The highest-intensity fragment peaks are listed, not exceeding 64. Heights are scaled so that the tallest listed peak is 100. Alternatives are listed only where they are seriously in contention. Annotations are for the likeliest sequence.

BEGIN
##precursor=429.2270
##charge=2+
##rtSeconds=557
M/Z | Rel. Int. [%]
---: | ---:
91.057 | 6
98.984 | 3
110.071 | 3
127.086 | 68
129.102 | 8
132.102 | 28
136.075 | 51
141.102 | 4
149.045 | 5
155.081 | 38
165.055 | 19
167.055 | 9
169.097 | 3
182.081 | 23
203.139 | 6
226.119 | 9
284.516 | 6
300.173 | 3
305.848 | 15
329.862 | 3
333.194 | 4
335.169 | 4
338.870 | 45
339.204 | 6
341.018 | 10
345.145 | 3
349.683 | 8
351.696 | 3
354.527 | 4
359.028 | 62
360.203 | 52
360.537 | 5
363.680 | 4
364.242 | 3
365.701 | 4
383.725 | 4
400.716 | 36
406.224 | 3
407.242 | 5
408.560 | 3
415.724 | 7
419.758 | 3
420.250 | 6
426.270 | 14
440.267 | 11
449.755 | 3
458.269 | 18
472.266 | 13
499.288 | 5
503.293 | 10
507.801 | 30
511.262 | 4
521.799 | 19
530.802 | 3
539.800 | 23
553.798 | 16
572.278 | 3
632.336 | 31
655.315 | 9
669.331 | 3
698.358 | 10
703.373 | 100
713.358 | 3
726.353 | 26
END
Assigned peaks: 132.10 y1, 203.14 y2, 503.29 y5, 632.34 y6, 703.37 y7, 400.72 y8²⁺, 155.08 b2, 226.12 b3, 511.26 b5, 655.32 b7, 726.35 b8, 363.68 b8²⁺, 127.09 a2, 698.36 a8
First choice: GPAERSGAL
Confidence: confident
Alternative assignments: none
Mods: none
Calculated mass: 856.4403 Da
Precursor error: -1.0 ppm
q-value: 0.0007
Taxon: Homo sapiens
Neutral mass: 856.439 Da
Stretches of unproven order: S6-G7

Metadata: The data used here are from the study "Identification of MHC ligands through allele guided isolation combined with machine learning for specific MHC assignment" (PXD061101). The specimen is from Homo sapiens. Sample conditions: strain: LP-1; material: cell line MHC class I immunopeptides; extract: 50% acetonitrile C18 elution. The samples were not digested with a protease. Fragment spectra were generated by HCD and measured on Q Exactive.